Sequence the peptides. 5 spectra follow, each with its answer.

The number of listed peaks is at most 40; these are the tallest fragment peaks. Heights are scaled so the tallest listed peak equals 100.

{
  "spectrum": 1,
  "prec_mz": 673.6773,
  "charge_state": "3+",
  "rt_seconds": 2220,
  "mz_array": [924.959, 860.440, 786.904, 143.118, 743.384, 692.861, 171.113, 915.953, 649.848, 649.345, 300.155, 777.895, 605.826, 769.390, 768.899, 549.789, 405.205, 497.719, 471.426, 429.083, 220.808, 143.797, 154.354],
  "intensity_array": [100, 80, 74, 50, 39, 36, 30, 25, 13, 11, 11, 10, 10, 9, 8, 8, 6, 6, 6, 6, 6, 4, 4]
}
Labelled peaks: y10^2+ = 605.826; y11^2+ = 649.345; y12^2+ = 692.861; y13^2+ = 743.384; y14^2+ = 786.904; y15^2+ = 860.440; y16^2+ = 924.959; b2 = 171.113; b3 = 300.155; y14-H2O^2+ = 777.895; y16-H2O^2+ = 915.953; a2 = 143.118; y11^2+ isotope = 649.848
Possible identities: {"AVEFSTSSLSYTVQSTRR": 0.90}

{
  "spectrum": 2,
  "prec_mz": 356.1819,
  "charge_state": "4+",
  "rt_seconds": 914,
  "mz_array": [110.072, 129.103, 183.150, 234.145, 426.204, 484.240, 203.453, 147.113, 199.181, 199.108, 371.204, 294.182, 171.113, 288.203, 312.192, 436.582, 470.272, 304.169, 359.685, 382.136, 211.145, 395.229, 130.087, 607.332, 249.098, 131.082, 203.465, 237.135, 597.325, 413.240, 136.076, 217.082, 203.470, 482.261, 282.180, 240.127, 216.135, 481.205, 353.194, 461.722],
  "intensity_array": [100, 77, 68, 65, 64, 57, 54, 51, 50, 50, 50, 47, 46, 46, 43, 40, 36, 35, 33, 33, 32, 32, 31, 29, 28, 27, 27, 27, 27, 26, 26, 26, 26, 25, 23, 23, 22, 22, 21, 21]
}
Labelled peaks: y1 = 147.113; y2 = 234.145; y3 = 371.204; y4 = 470.272; y5 = 607.332; y5^2+ = 304.169; y7^2+ = 426.204; y8^2+ = 461.722; b2 = 199.108; b3 = 312.192; b4 = 413.240; y1-H2O = 129.103; y1-NH3 = 130.087; y2-H2O = 216.135; y3-H2O = 353.194; y6-H2O^2+ = 359.685; b3-H2O = 294.182; b4-H2O = 395.229; b5-H2O = 482.261; a2 = 171.113; int. PL-CO = 183.150; int. PL = 211.145; int. HV = 237.135; int. DEH = 382.136; int. DEHV = 481.205; immonium H = 110.072
Possible identities: {"TPLTSADEHVHSK": 0.98}

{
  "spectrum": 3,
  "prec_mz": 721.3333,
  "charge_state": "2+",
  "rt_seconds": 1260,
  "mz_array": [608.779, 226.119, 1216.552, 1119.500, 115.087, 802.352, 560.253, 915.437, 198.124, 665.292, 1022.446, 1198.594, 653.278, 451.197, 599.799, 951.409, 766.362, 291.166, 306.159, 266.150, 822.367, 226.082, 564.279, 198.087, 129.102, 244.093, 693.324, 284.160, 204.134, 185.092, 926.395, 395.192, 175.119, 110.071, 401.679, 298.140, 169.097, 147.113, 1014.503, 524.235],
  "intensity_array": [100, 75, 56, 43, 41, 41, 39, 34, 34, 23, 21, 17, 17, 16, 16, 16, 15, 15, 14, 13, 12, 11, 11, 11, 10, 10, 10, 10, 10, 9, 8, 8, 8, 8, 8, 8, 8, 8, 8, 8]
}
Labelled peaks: y1 = 147.113; y2 = 204.134; y3 = 291.166; y4 = 451.197; y5 = 564.279; y6 = 693.324; y7 = 822.367; y8 = 951.409; y9 = 1022.446; y10 = 1119.500; y10^2+ = 560.253; y11 = 1216.552; y11^2+ = 608.779; b2 = 226.119; y1-H2O = 129.102; a2 = 198.124; int. PA = 169.097; int. PPA = 266.150; int. PAE = 298.140; int. PPAE = 395.192; int. PPAEE = 524.235; int. PPAEEE = 653.278
Possible identities: {"PQPPAEEELC(+57.02)SGK": 0.99}

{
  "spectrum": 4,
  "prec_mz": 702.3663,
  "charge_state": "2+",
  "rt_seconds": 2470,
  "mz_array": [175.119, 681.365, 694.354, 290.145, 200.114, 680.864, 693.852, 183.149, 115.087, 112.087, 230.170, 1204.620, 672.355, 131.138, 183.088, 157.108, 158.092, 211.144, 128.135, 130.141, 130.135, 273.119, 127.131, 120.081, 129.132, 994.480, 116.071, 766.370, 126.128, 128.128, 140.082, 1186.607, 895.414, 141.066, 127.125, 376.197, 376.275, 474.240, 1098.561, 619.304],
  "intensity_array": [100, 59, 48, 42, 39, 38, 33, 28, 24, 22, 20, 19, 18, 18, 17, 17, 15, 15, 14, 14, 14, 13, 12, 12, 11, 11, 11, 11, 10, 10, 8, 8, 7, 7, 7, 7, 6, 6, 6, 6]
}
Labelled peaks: y1 = 175.119; y2 = 290.145; y5 = 619.304; y6 = 766.370; y7 = 895.414; y8 = 994.480; y10 = 1204.620; b1 = 200.114; y1-H2O = 157.108; y1-NH3 = 158.092; y2-NH3 = 273.119; y10-H2O = 1186.607; prec-NH3^2+ = 693.852; int. PI-CO = 183.149; int. PI = 211.144; immonium R-NH3 = 112.087; immonium F = 120.081; prec-NH3^2+ isotope = 694.354
Possible identities: {"(+43.01)-RPIVEFSLEDR": 0.99}

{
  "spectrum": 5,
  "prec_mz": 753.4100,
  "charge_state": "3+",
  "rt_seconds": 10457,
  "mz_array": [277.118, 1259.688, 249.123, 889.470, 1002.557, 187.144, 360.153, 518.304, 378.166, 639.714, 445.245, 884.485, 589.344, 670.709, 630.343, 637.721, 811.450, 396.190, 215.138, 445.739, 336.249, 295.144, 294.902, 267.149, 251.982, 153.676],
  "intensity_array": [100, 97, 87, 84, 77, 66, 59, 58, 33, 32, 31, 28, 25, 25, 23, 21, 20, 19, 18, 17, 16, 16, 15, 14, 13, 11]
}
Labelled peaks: y4 = 518.304; y5 = 589.344; y7 = 889.470; y7^2+ = 445.245; y8 = 1002.557; y11 = 1259.688; y11^2+ = 630.343; y15^2+ = 884.485; b2 = 277.118; b3 = 378.166; b3-H2O = 360.153; a2 = 249.123; int. TI-CO = 187.144; int. TI = 215.138; int. FF-CO = 267.149; int. FF = 295.144; int. FFT = 396.190
Possible identities: {"FETIFFTISGLIHYAPVFR": 0.90}

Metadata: The origin of the sample is Homo sapiens. Protease for the digest: trypsin. Fragmented by HCD.